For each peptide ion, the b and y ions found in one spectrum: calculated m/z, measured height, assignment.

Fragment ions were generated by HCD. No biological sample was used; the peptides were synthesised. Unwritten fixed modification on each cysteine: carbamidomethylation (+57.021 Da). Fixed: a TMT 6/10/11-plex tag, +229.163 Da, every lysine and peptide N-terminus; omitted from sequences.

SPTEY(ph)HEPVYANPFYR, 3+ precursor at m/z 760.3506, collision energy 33
175.119 90 y1
317.202 110 b1
338.182 10 y2
512.721 679 b6++
515.303 30 b3
577.242 999 b7++
582.303 170 y4
625.768 170 b8++
644.345 230 b4
675.302 150 b9++
696.346 100 y5
696.838 10 y11++
756.834 40 b10++
767.383 140 y6
792.353 40 b11++
818.353 30 y12++
849.374 50 b12++
887.375 280 b5
930.447 270 y7
1024.434 70 b6
1029.515 90 y8
1126.568 909 y9
1153.476 110 b7
1255.611 90 y10

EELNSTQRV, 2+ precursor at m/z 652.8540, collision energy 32
359.213 363 b1
488.255 454 b2
590.326 91 y5
594.315 999 b8++
601.339 272 b3
704.369 182 y6
715.382 363 b4
802.414 272 b5
817.453 272 y7
903.462 182 b6
946.495 272 y8
1031.521 91 b7

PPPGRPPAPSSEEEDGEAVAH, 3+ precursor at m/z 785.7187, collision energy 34
156.077 999 y1
227.114 500 y2
326.182 50 y3
327.223 30 b1
367.729 30 b5++
397.219 30 y4
500.301 50 b8++
578.350 70 b4
583.283 30 y6
592.343 90 b10++
635.859 30 b11++
700.380 70 b12++
734.451 40 b5
764.901 80 b13++
829.423 70 b14++
886.936 170 b15++
915.447 120 b16++
979.968 230 b17++
1015.487 250 b18++
1065.021 80 b19++
1100.540 50 b20++
1183.678 40 b10

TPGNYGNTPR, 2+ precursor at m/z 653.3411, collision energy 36
175.119 60 y1
272.172 120 y2
331.218 490 b1
373.219 30 y3
485.292 30 b3
487.262 10 y4
488.236 40 y9++
544.284 60 y5
599.335 150 b4
707.347 50 y6
762.398 60 b5
819.420 100 b6
821.390 30 y7
878.411 90 y8
933.463 150 b7
975.464 999 y9
1034.510 70 b8

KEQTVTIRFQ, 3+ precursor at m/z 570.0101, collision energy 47
147.076 460 y1
294.145 280 y2
294.218 220 b1++
358.739 450 b2++
422.768 599 b3++
450.246 130 y3
473.292 999 b4++
522.826 559 b5++
563.330 140 y4
573.350 350 b6++
587.428 60 b1
629.892 100 b7++
664.378 190 y5
763.446 160 y6
844.529 70 b3
864.494 140 y7
945.577 80 b4
992.552 90 y8
1044.645 30 b5
1121.595 90 y9

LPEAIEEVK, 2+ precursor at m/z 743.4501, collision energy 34
343.254 999 b1
376.276 250 y1
440.307 20 b2
475.344 180 y2
569.350 110 b3
572.327 100 y8++
604.387 130 y3
640.387 90 b4
733.429 190 y4
753.471 70 b5
846.513 80 y5
882.513 50 b6
917.551 100 y6
1011.556 60 b7
1046.593 30 y7
1110.624 30 b8
1143.646 490 y8

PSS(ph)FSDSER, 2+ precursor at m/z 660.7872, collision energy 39
175.119 839 y1
304.162 70 y2
327.223 20 b1
391.194 999 y3
414.255 120 b2
506.221 50 y4
593.253 60 y5
740.321 100 y6
930.381 30 b6

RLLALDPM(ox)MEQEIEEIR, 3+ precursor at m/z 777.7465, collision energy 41
175.119 579 y1
193.639 130 b1++
250.181 50 b2++
288.203 529 y2
306.723 130 b3++
342.242 160 b4++
386.271 190 b1
398.784 100 b5++
417.246 150 y3
456.297 999 b6++
499.355 70 b2
504.824 170 b7++
546.288 80 y4
612.439 140 b3
659.372 190 y5
683.477 270 b4
788.415 110 y6
796.561 110 b5
911.588 549 b6
916.473 150 y7
1045.516 90 y8
1176.557 110 y9

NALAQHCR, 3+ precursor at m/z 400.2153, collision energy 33
175.119 270 y1
236.608 170 y3++
335.150 180 y2
336.156 80 y5++
344.213 230 b1
415.250 999 b2
472.209 370 y3
528.334 420 b3
599.371 200 b4
600.267 200 y4
671.304 220 y5

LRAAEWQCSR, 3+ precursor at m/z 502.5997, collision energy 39
175.119 939 y1
211.594 20 y3++
250.181 539 b2++
262.151 320 y2
275.624 20 y4++
285.700 100 b3++
321.218 130 b4++
343.254 230 b1
368.663 70 y5++
385.740 989 b5++
422.182 829 y3
478.779 509 b6++
542.809 949 b7++
550.240 999 y4
582.272 100 y9++
622.824 220 b8++
641.430 30 b4
666.340 290 b9++
736.320 829 y5
770.472 190 b5
865.362 220 y6
936.399 150 y7
956.552 70 b6
1007.436 180 y8
1084.610 30 b7

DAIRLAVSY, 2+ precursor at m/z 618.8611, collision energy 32
182.081 305 y1
269.113 680 y2
343.213 458 b4++
345.197 472 b1
368.182 55 y3
399.755 83 b5++
416.234 236 b2
435.274 541 b6++
484.808 583 b7++
528.324 930 b8++
529.318 250 b3
821.488 166 y7
869.541 139 b6
892.525 999 y8
968.609 194 b7

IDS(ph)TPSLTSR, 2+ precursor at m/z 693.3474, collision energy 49
175.119 999 y1
262.151 230 y2
343.254 500 b1
363.199 140 y3
381.211 110 y7++
458.281 819 b2
476.283 100 y4
563.315 50 y5
660.367 180 y6

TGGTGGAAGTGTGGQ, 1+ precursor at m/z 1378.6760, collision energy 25
331.218 130 b1
388.239 50 b2
445.261 80 b3
520.236 50 y6
546.308 260 b4
577.258 120 y7
603.330 160 b5
648.295 120 y8
660.351 180 b6
719.332 50 y9
731.389 669 b7
802.426 999 b8
833.375 100 y11
859.447 370 b9
934.422 80 y12
960.495 629 b10
991.444 70 y13
1017.516 270 b11
1048.465 300 y14
1118.564 470 b12
1175.585 240 b13
1232.607 549 b14

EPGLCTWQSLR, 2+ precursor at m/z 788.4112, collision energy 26
175.119 150 y1
288.203 30 y2
359.213 999 b1
375.235 30 y3
456.266 10 b2
503.294 10 y4
513.287 10 b3
609.308 210 y10++
626.371 60 b4
689.373 20 y5
786.402 40 b5
790.421 30 y6
887.449 70 b6
950.451 70 y7
1073.529 40 b7
1120.557 30 y9
1201.587 60 b8
1217.609 829 y10
1288.619 30 b9
1401.703 50 b10